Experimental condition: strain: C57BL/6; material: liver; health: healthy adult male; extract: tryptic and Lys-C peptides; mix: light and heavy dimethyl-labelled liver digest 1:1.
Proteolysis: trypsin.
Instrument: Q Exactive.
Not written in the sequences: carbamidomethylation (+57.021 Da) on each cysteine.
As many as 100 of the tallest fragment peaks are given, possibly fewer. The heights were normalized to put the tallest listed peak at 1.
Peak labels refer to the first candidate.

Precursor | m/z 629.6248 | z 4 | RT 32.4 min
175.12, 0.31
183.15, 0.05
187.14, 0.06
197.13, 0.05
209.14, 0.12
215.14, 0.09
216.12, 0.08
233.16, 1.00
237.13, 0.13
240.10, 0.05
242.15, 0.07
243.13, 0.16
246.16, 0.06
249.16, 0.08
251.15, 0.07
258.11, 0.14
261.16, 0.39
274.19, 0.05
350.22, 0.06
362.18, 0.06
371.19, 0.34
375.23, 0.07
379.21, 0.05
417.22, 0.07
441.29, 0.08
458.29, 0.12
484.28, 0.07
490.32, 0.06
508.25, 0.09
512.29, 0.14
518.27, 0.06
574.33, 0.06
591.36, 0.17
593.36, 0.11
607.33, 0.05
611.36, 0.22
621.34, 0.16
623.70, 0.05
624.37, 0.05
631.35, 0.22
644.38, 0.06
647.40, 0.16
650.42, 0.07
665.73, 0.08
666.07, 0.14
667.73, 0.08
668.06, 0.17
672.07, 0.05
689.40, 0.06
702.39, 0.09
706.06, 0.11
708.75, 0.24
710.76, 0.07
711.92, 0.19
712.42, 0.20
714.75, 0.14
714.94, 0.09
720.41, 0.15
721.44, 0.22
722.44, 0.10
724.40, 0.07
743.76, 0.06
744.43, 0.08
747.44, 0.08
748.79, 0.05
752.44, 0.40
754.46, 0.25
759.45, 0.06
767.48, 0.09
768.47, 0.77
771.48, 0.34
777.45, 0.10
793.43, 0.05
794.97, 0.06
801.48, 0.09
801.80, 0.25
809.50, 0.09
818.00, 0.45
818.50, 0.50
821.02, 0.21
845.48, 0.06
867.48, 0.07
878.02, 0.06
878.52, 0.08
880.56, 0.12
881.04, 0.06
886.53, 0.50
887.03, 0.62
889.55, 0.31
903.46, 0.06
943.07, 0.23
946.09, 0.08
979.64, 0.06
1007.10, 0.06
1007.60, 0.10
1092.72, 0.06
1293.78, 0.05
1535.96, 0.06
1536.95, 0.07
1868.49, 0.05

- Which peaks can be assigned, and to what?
  175.12  y1 +R
274.19  y2 +V
375.23  y3 +T
512.29  y4 +H
611.36  y5 +V
767.48  y6 +K(me2)
880.56  y7 +L
979.64  y8 +V
490.32  y8(2+)
1092.72  y9 +L
647.40  y11(2+) +NS
711.92  y12(2+) +E
768.47  y13(2+) +L
818.00  y14(2+) +V
886.53  y15(2+) +H
591.36  y15(3+)
943.07  y16(2+) +I
1007.10  y17(2+) +Q
714.75  y18(3+) +E
752.44  y19(3+) +L
801.48  y20(3+) +F
261.16  b2 +LF
631.35  b5 +LEQ
744.43  b6 +I
878.02  y15-NH3(2+)
233.16  a2
209.14  internal-HV-CO
215.14  internal-LE-CO
237.13  internal-HV
240.10  internal-EQ-H2O
242.15  internal-QI
243.13  internal-LE
251.15  internal-IH
258.11  internal-EQ
350.22  internal-IHV
371.19  internal-LEQ
379.21  internal-QIH
712.42  y12(2+) isotope
801.80  y20(3+) isotope
818.50  y14(2+) isotope
878.52  y15-NH3(2+) isotope
887.03  y15(2+) isotope
1007.60  y17(2+) isotope

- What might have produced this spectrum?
  LFLEQIHVLENSLVLK(me2)VHTVR - high

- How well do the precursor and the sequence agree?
  Expected m/z 629.6244; deviation +0.6 ppm.

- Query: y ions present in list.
  y1, y2, y3, y4, y5, y6, y7, y8, y9, y11, y12, y13, y14, y15, y16, y17, y18, y19 and y20.

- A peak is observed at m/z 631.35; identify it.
  That peak, m/z 631.35, is b5: the first 5 residues (LFLEQ), charge 1+.

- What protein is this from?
  Major urinary protein 17 (Mup17, B5X0G2), residues 58 to 78; it is shared, with other genes numbering 3.